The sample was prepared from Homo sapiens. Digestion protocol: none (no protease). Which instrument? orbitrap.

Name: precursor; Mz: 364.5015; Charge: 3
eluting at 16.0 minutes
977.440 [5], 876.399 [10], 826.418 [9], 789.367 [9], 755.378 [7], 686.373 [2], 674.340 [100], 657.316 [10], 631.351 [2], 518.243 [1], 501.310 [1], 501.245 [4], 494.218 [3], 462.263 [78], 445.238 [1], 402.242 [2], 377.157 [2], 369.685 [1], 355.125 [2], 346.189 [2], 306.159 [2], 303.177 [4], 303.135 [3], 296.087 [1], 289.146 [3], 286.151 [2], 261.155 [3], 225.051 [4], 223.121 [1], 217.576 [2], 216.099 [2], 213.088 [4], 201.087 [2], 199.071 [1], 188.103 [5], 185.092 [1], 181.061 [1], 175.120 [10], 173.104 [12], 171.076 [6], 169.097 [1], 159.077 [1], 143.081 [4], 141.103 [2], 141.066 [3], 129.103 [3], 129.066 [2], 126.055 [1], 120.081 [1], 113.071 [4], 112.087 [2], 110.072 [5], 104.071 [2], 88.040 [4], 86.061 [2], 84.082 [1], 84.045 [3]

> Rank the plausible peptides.
#1 NTSDPDMRR [0.99]

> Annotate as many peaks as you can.
88.04 → immonium D
112.09 → immonium R-NH3
175.12 → y1
185.09 → internal DP-CO
188.10 → a2
199.07 → b2-NH3
213.09 → internal DP
216.10 → b2
223.12 → y3-NH3^2
289.15 → y4^2
303.14 → b3
445.24 → y3-NH3
462.26 → y3
657.32 → y5-NH3
674.34 → y5
789.37 → y6
876.40 → y7
977.44 → y8

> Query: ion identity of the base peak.
m/z 674.340 is labelled y5, which refers to the last 5 residues (PDMRR), charge 1+.

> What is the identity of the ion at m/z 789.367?
The ion y6 accounts for m/z 789.367: the last 6 residues (DPDMRR), charge 1+.

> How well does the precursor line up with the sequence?
Computed m/z 364.5015, giving +0.1 ppm error.

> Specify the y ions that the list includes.
y1, y3, y4, y5, y6, y7 and y8.